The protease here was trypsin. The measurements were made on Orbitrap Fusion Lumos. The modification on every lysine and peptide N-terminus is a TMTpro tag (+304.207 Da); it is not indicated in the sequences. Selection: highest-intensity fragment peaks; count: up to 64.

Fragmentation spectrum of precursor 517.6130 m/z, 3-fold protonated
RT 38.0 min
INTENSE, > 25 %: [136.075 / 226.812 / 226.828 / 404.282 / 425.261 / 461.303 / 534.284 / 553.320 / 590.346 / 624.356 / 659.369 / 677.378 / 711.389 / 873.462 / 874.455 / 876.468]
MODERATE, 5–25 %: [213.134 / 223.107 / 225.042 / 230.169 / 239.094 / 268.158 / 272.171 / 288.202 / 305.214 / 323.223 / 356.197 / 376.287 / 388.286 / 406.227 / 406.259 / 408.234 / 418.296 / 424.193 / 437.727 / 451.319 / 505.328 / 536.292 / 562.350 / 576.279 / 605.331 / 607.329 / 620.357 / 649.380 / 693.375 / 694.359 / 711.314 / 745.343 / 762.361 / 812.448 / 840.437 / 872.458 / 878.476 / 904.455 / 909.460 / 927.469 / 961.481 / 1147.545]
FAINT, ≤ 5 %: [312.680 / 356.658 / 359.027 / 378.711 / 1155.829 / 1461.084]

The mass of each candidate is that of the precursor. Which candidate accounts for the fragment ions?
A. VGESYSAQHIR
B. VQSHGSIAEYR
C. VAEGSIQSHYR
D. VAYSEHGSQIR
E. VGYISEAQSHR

The answer is A. Matched ions (b and y): 18 for A, 3 for B, 3 for C, 3 for D and 5 for E.

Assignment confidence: confident
Annotated peaks: 136.075: Y immonium; 213.134: y3 2+; 288.202: y2; 305.214: whole tag; 312.680: y5 2+; 356.197: y6 2+; 376.287: a1; 404.282: b1; 408.234: y3-NH3; 424.193: int SAQH; 425.261: y3; 437.727: y7 2+; 461.303: b2; 536.292: y4-NH3; 553.320: y4; 562.350: a3; 590.346: b3; 607.329: y5-NH3; 624.356: y5; 649.380: a4; 659.369: b4-H2O; 677.378: b4; 693.375: y6-H2O; 694.359: y6-NH3; 711.389: y6; 812.448: a5; 840.437: b5; 874.455: y7; 909.460: b6-H2O; 927.469: b6; 961.481: y8; 1147.545: y10